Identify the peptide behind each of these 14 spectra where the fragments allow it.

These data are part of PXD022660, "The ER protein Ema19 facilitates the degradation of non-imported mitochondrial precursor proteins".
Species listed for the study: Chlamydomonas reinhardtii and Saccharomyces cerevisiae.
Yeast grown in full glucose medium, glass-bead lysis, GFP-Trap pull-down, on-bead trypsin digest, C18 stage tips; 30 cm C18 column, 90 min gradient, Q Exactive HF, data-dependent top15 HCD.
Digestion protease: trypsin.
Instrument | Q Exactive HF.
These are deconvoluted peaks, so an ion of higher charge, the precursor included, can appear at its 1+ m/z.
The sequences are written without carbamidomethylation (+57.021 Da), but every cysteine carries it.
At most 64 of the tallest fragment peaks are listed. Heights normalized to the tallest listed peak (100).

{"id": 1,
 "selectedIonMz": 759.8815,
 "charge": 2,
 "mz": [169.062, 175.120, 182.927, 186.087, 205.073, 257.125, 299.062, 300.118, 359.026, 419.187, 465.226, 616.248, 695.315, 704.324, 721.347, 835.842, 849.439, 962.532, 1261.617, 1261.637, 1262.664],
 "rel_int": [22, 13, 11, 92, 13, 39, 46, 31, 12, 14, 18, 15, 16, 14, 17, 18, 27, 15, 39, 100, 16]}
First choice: ANAPSDIKQQSSGSK isolated at M+1
Confidence: 90%
Modified residues: none
Monoisotopic mass: 1516.7481 Da
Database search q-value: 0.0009
Residues whose order the peaks leave open: A1-N2, P4-D6, S11-K15
Peak annotations: 169.062 -> b2-17, 186.087 -> b2, 257.125 -> b3, 300.118 -> PSD internal, 465.226 -> y5, 704.324 -> y7-17, 721.347 -> y7, 849.439 -> y8, 962.532 -> y9, 1261.637 -> y12

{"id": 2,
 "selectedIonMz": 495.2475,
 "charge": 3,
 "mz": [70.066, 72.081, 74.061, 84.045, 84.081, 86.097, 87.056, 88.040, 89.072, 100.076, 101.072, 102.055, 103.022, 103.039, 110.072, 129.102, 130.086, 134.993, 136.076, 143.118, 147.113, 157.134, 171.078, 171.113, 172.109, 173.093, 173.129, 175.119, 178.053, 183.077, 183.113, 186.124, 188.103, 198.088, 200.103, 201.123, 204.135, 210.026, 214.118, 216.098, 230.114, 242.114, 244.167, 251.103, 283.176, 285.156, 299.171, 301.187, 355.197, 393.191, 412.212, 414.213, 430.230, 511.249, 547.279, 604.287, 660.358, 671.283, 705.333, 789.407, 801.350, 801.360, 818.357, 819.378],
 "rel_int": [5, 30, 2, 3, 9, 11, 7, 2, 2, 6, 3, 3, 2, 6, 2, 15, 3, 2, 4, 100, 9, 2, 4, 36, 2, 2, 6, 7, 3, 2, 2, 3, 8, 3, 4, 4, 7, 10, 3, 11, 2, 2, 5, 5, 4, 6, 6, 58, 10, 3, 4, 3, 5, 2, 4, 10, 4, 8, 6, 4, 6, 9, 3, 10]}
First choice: AAAAARGGPGEEGAGGGK
Confidence: 30%
Next best: GLNGHCGKLEAEAK - 5%
More than one peptide fits the precursor and some of the fragments.
Peak annotations (first sequence): 70.066 -> P immonium, 74.061 -> y1^2+, 84.045 -> E-18 immonium, 84.081 -> K-17 immonium, 102.055 -> E immonium, 129.102 -> y1-18, 130.086 -> y1-17, 147.113 -> y1, 186.124 -> a3, 204.135 -> y2, 214.118 -> b3, 285.156 -> b4

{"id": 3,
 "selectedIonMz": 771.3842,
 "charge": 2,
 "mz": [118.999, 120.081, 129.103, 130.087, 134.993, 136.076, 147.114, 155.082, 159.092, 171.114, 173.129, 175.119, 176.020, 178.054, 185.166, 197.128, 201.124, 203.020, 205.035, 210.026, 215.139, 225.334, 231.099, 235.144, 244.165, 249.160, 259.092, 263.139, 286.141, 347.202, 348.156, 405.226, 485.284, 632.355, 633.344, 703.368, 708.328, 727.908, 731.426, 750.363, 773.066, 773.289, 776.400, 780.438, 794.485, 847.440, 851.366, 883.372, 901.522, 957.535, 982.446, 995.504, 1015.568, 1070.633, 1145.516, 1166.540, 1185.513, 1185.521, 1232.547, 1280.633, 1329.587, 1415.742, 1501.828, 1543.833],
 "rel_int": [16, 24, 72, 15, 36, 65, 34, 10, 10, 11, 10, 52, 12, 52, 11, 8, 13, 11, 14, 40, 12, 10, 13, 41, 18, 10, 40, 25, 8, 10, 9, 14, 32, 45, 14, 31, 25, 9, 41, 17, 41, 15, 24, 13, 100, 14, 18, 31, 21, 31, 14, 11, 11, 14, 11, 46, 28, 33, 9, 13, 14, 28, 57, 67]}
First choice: VYLGDYQAAVDTAR
Confidence: 65%
Peak annotations: 136.076 -> Y immonium, 175.119 -> y1, 235.144 -> a2, 263.139 -> b2, 347.202 -> y3, 703.368 -> y7, 1166.540 -> y11

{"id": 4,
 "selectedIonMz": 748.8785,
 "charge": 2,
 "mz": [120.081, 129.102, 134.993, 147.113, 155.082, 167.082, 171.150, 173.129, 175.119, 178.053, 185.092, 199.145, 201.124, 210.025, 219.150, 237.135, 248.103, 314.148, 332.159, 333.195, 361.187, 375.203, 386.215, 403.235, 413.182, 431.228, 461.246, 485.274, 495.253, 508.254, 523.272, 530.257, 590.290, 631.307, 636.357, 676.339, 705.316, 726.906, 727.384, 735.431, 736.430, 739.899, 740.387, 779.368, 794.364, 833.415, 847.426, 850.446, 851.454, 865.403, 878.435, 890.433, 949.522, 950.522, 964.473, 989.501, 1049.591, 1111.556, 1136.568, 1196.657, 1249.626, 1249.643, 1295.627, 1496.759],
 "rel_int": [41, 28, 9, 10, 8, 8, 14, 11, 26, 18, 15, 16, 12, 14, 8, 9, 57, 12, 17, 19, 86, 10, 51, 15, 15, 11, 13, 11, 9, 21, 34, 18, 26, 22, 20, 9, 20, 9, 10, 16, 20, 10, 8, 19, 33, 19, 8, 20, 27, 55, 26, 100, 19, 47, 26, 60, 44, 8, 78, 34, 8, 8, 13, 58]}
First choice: [Carbamyl]-GFIFVGKDETGQR
Confidence: 80%
Peak annotations: 120.081 -> F immonium, 175.119 -> y1, 248.103 -> b2, 333.195 -> a3, 361.187 -> b3, 461.246 -> y4, 495.253 -> y9^2+, 508.254 -> b4, 590.290 -> y5, 705.316 -> y6, 833.415 -> y7, 890.433 -> y8, 989.501 -> y9, 1136.568 -> y10, 1249.643 -> y11

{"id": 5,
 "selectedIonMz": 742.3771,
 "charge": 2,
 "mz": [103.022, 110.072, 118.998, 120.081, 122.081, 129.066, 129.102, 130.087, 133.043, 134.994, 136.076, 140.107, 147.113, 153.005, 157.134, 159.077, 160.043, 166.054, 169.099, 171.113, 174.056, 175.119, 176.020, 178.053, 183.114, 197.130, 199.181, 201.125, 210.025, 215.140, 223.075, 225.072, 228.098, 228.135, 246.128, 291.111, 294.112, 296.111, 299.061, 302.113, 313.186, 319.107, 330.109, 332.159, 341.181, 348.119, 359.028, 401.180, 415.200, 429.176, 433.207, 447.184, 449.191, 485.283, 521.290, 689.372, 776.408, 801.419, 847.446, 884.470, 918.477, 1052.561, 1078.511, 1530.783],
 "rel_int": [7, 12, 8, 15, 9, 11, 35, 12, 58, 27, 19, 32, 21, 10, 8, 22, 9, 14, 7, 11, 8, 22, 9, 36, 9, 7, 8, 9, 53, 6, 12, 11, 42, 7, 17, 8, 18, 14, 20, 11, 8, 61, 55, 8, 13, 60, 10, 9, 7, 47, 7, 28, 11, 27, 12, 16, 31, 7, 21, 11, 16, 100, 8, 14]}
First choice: SACLPAYTVTSVSK
Confidence: 80%
Peak annotations: 129.102 -> y1-18, 130.087 -> y1-17, 133.043 -> C(cam) immonium, 136.076 -> Y immonium, 147.113 -> y1, 159.077 -> b2, 291.111 -> a3, 319.107 -> b3, 332.159 -> PAY internal, 433.207 -> PAYT internal, 521.290 -> y5, 884.470 -> y8, 1052.561 -> y10

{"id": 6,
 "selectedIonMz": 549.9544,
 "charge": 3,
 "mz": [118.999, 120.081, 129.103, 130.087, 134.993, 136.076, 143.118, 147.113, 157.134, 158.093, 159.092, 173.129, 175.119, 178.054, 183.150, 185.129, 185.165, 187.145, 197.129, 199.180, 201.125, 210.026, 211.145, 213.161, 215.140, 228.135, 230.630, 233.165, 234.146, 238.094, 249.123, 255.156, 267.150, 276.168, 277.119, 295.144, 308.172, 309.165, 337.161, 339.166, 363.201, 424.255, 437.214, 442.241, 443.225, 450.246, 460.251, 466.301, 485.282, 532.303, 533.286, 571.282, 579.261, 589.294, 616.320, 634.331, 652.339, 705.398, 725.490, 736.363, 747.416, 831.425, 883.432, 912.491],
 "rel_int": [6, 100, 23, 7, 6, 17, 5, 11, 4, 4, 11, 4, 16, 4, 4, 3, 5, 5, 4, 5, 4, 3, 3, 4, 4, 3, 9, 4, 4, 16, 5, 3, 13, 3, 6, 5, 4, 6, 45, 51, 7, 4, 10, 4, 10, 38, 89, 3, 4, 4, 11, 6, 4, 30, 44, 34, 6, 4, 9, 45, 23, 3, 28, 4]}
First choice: [Carbamyl]-GHVITTIFFEPSTR
Confidence: 90%
Modified residues: carbamylation on the N-terminus
Monoisotopic mass: 1646.8417 Da
Precursor mass error: -0.2 ppm
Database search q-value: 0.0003
Residues whose order the peaks leave open: G1-H2
Peak annotations: 120.081 -> F immonium, 158.093 -> y1-17, 175.119 -> y1, 185.165 -> VI-28 internal, 187.145 -> IT-28 internal, 197.129 -> IT-18 internal, 213.161 -> VI internal, 215.140 -> IT internal, 230.630 -> y4^2+, 238.094 -> b2, 249.123 -> FE-28 internal, 267.150 -> FF-28 internal, 276.168 -> y2, 277.119 -> FE internal, 295.144 -> FF internal, 309.165 -> a3, 337.161 -> b3, 363.201 -> y3, 442.241 -> y4-18, 443.225 -> y4-17, 450.246 -> b4, 460.251 -> y4, 533.286 -> b5-18, 571.282 -> y5-18, 589.294 -> y5, 634.331 -> b6-18, 652.339 -> b6, 736.363 -> y6, 747.416 -> b7-18, 883.432 -> y7, 912.491 -> b8

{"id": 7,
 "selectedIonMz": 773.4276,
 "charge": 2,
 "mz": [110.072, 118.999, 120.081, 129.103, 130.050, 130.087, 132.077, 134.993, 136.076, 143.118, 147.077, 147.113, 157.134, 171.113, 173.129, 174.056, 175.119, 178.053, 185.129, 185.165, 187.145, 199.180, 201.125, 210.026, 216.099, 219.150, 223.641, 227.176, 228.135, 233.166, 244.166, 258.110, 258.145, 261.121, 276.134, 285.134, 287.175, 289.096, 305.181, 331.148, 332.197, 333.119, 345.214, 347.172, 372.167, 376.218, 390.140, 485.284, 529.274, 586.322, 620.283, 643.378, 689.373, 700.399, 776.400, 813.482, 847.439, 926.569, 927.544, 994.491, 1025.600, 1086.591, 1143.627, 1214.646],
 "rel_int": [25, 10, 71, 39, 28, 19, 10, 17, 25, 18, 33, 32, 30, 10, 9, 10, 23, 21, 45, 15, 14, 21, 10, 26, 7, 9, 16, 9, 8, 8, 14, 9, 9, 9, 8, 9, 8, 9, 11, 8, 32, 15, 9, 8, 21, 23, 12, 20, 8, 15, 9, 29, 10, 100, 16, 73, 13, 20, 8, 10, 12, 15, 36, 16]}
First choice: AIFAGCIIGPAVASAK
Confidence: 99%
Modified residues: only the fixed ones
Monoisotopic mass: 1544.8385 Da
Precursor mass error: +1.4 ppm
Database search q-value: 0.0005
Residues whose order the peaks leave open: A1-I2, P10-V12, S14-A15
Peak annotations: 120.081 -> F immonium, 129.103 -> y1-18, 130.087 -> y1-17, 143.118 -> IG-28 internal, 147.113 -> y1, 157.134 -> a2, 171.113 -> IG internal, 185.129 -> b2, 199.180 -> II-28 internal, 201.125 -> y2-17, 227.176 -> II internal, 258.145 -> VAS internal, 276.134 -> FAG internal, 289.096 -> AGC internal, 305.181 -> y3, 332.197 -> b3, 376.218 -> y4, 620.283 -> b6, 643.378 -> y7, 700.399 -> y8, 813.482 -> y9, 926.569 -> y10, 1086.591 -> y11, 1143.627 -> y12, 1214.646 -> y13

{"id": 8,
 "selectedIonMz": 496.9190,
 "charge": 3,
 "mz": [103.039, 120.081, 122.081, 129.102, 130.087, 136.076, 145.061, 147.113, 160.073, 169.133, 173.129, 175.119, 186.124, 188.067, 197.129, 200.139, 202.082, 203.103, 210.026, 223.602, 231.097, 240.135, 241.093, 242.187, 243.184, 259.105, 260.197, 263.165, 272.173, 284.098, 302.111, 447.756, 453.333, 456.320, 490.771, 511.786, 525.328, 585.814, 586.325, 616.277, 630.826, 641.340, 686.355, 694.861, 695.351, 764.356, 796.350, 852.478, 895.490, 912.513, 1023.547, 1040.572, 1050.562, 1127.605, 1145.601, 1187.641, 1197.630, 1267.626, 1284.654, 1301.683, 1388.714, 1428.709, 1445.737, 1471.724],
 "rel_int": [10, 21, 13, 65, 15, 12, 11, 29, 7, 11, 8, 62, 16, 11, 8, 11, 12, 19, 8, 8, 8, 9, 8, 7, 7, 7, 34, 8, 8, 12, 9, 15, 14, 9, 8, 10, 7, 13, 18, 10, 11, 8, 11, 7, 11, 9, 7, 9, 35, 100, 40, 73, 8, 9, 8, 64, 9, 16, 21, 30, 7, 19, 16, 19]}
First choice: [Carbamyl]-GSNFQGSSRPPRR
Confidence: 85%
Modified residues: carbamylation on the N-terminus
Monoisotopic mass: 1487.7342 Da
Precursor mass error: +0.7 ppm
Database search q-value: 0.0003
Residues whose order the peaks leave open: G6-R9, P10-R12
Peak annotations: 120.081 -> F immonium, 145.061 -> GS internal, 160.073 -> a2, 175.119 -> y1, 188.067 -> b2, 202.082 -> SN internal, 263.165 -> y4^2+, 284.098 -> b3-18, 302.111 -> b3, 447.756 -> y8-18^2+, 511.786 -> y9-18^2+, 525.328 -> y4, 585.814 -> y10-17^2+, 694.861 -> y12^2+, 895.490 -> y8-17, 912.513 -> y8, 1023.547 -> y9-17, 1040.572 -> y9, 1187.641 -> y10, 1284.654 -> y11-17, 1301.683 -> y11, 1388.714 -> y12

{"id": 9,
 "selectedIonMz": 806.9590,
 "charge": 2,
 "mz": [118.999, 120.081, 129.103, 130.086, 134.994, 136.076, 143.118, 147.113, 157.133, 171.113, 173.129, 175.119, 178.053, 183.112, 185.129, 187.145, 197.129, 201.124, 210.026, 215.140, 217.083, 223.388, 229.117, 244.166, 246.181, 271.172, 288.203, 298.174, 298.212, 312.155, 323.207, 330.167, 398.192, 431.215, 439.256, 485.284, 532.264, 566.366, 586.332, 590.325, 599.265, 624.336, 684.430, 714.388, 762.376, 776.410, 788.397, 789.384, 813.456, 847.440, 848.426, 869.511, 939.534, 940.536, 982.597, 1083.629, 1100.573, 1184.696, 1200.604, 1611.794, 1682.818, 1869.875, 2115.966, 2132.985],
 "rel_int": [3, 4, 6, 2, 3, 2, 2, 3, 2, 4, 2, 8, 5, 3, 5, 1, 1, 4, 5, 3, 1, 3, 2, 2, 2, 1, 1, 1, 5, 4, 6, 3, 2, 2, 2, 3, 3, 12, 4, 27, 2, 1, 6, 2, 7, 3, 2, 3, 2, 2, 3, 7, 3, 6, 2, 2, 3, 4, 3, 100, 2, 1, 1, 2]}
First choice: LSEVTTLGQPLEVVK
Confidence: 90%
Modified residues: none
Monoisotopic mass: 1611.9083 Da
Precursor mass error: -3.0 ppm
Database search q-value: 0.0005
Residues whose order the peaks leave open: L1-S2, G8-Q9, P10-V13
Peak annotations: 129.103 -> y1-18, 130.086 -> y1-17, 147.113 -> y1, 173.129 -> a2, 183.112 -> b2-18, 201.124 -> b2, 246.181 -> y2, 312.155 -> b3-18, 330.167 -> b3, 684.430 -> y6, 869.511 -> y8, 982.597 -> y9, 1184.696 -> y11

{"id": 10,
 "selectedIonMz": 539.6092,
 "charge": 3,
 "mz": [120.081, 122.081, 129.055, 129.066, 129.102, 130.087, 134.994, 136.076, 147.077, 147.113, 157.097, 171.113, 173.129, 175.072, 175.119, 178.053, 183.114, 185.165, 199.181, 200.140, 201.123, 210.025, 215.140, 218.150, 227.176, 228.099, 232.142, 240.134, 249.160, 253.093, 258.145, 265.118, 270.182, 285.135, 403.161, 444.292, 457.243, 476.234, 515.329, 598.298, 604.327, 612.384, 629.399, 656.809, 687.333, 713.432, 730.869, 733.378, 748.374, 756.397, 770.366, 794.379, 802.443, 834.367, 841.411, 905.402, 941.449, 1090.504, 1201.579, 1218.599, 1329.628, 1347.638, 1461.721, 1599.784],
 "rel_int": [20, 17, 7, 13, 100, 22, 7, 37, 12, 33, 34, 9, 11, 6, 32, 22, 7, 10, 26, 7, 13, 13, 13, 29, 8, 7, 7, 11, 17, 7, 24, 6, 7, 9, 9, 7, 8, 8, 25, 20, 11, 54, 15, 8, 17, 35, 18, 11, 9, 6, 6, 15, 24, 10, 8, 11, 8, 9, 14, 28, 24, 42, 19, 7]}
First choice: [Carbamyl]-LLEKDNQEKEEAK
Confidence: 85%
Modified residues: carbamylation on the N-terminus
Monoisotopic mass: 1615.8053 Da
Precursor mass error: +0.3 ppm
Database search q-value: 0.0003
Residues whose order the peaks leave open: D5-N6
Peak annotations: 129.102 -> a1, 130.087 -> y1-17, 147.113 -> y1, 157.097 -> b1, 200.140 -> y2-18, 201.123 -> y2-17, 218.150 -> y2, 270.182 -> b2, 476.234 -> y4, 604.327 -> y5, 730.869 -> y12^2+, 733.378 -> y6, 756.397 -> b6, 1090.504 -> y9, 1201.579 -> y10-17, 1218.599 -> y10, 1329.628 -> y11-18, 1347.638 -> y11

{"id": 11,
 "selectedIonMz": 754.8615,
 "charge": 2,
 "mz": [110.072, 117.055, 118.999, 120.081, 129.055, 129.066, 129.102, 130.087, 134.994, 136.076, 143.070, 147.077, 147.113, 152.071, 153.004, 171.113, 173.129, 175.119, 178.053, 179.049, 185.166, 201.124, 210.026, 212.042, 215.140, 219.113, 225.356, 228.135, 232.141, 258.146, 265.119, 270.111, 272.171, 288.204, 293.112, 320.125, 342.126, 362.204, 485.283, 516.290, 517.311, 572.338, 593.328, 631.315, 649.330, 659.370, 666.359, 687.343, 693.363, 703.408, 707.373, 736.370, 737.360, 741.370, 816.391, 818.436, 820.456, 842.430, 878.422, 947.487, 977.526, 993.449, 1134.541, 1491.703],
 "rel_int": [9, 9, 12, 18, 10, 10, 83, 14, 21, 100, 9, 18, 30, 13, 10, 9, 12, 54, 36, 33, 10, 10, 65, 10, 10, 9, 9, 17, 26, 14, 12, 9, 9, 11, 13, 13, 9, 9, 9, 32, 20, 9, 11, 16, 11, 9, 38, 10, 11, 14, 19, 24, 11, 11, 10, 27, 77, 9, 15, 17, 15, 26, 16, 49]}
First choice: ANGFCNSVSPLSQK
Confidence: 70%
Peak annotations: 120.081 -> F immonium, 129.102 -> y1-18, 130.087 -> y1-17, 147.113 -> y1, 258.146 -> y2-17, 362.204 -> y3, 572.338 -> y5, 659.370 -> y6

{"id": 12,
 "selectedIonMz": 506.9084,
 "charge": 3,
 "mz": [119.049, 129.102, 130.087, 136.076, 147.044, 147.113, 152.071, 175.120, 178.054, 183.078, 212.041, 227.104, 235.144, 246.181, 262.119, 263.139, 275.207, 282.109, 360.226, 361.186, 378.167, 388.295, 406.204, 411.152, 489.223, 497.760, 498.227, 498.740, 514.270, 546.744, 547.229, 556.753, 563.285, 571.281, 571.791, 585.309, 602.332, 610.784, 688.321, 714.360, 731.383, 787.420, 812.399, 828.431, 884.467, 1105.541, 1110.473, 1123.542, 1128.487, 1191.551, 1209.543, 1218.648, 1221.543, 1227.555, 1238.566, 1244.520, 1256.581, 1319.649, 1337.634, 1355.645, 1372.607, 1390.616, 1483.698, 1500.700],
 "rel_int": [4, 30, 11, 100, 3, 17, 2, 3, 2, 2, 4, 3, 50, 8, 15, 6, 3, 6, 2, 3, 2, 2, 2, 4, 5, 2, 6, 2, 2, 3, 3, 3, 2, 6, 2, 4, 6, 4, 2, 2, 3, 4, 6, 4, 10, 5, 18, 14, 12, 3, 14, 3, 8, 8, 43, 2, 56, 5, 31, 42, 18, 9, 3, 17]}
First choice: YVDEQSKNELKK and a calcium ion in place of two protons (+37.947 Da), position not fixed by the fragments
Confidence: 90%
Peak annotations: 129.102 -> y1-18, 130.087 -> y1-17, 136.076 -> Y immonium, 147.113 -> y1, 235.144 -> a2, 263.139 -> b2, 275.207 -> y2, 378.167 -> b3, 388.295 -> y3, 497.760 -> y8-18^2+, 571.281 -> y9^2+, 884.467 -> y7, 1123.542 -> y9-18, 1238.566 -> y10-18, 1244.520 -> b10, 1256.581 -> y10, 1337.634 -> y11-18, 1355.645 -> y11, 1372.607 -> b11

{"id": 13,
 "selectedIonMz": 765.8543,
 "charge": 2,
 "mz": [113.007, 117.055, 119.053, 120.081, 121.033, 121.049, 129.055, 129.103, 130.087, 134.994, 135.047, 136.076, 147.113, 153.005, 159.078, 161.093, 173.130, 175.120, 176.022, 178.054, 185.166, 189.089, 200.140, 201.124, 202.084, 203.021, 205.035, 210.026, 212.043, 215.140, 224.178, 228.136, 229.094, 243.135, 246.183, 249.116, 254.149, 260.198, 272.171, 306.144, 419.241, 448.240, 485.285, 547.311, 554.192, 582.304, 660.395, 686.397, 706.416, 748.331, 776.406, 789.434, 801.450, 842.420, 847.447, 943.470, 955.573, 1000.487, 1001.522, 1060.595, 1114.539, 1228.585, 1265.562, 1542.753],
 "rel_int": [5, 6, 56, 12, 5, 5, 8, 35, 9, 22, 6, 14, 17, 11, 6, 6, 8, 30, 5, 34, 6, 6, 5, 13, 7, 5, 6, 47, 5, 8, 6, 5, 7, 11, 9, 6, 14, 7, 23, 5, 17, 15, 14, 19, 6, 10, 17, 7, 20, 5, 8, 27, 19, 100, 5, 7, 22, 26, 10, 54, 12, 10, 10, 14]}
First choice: TSNNNGTPYYFPR
Confidence: 99%
Modified residues: none
Monoisotopic mass: 1529.6899 Da
Precursor mass error: +2.7 ppm
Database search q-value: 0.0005
Residues whose order the peaks leave open: T1-S2, P8-Y9
Peak annotations: 120.081 -> F immonium, 136.076 -> Y immonium, 161.093 -> a2, 175.120 -> y1, 189.089 -> b2, 272.171 -> y2, 419.241 -> y3, 582.304 -> y4, 842.420 -> y6, 943.470 -> y7, 1000.487 -> y8, 1114.539 -> y9, 1228.585 -> y10

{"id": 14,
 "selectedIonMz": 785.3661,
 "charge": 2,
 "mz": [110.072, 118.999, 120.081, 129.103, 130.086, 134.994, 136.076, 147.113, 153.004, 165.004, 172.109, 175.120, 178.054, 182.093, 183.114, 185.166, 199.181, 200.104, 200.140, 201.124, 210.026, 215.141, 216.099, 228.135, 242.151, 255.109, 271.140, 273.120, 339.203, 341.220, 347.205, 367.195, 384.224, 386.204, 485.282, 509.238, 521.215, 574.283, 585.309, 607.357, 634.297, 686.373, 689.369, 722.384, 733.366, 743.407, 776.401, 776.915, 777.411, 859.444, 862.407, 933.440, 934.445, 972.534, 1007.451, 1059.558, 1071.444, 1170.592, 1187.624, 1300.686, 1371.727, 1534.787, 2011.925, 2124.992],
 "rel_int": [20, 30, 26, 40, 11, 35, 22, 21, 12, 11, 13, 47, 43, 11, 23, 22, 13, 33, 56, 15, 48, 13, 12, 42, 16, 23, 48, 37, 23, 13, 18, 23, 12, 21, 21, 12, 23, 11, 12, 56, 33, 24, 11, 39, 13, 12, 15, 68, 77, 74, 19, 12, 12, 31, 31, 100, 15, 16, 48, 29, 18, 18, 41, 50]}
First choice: GSQLLTNW[Dioxidation]ENM[Oxidation]TK
Confidence: 35%
Peak annotations: 129.103 -> y1-18, 130.086 -> y1-17, 147.113 -> y1, 255.109 -> b3-18, 273.120 -> b3, 386.204 -> b4, 509.238 -> y4, 574.283 -> y5-64, 1071.444 -> y8